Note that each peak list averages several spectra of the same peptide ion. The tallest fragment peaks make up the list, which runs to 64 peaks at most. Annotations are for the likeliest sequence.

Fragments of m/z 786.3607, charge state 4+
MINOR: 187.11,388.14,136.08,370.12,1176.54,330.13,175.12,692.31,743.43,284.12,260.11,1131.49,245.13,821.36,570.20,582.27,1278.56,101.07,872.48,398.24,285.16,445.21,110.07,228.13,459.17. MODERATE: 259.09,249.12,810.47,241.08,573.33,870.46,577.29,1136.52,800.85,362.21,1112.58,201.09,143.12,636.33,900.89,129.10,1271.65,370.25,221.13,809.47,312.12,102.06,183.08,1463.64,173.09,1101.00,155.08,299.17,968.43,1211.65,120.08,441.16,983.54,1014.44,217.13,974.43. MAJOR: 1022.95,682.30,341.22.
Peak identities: 175.12 is y1+ +R | 577.29 is y4+ +KNC[Carbamidomethyl] | 692.31 is y5+ +D | 821.36 is y6+ +E | 968.43 is y7+ +F | 1131.49 is y8+ +Y | 1278.56 is y9+ +F | 1463.64 is y11+ +GQ | 800.85 is y12++ +H | 900.89 is y14++ +AE | 974.43 is y15++ +F | 1022.95 is y16++ +P | 682.30 is y16+++ | 1101.00 is y18++ +GV | 1136.52 is y19++ +A | 201.09 is b2+ +EA | 330.13 is b3+ +E | 459.17 is b4+ +E | 1014.44 is y16-NH3++ | 183.08 is b2-H2O+ | 312.12 is b3-H2O+ | 441.16 is b4-H2O+ | 570.20 is b5-H2O+ | 102.06 is a1+ | 173.09 is a2+ | 217.13 is int(PF-CO) | 228.13 is int(AGV) | 241.08 is int(EE-H2O) | 245.13 is int(PF) | 259.09 is int(EE) | 299.17 is int(GIAG) | 341.22 is int(IAGV) | 370.12 is int(EEE-H2O) | 388.14 is int(EEE) | 445.21 is int(PFAE) | 582.27 is int(PFAEH) | 101.07 is immonium Q | 110.07 is immonium H | 120.08 is immonium F | 136.08 is immonium Y
Match: EAEEELGIAGVPFAEHGQFYFEDKNC[Carbamidomethyl]R - very strong
Mods: carbamidomethylation on C26
Molecular formula: C139H200N36O46S
Bonds covered: 17 of 26
From protein: Uncharacterized Nudix hydrolase YfcD (yfcD, P65556)
Protein positions: 88-114
Organism: Escherichia coli

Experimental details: The sample under study is from Escherichia coli. Precursor fragmentation: HCD.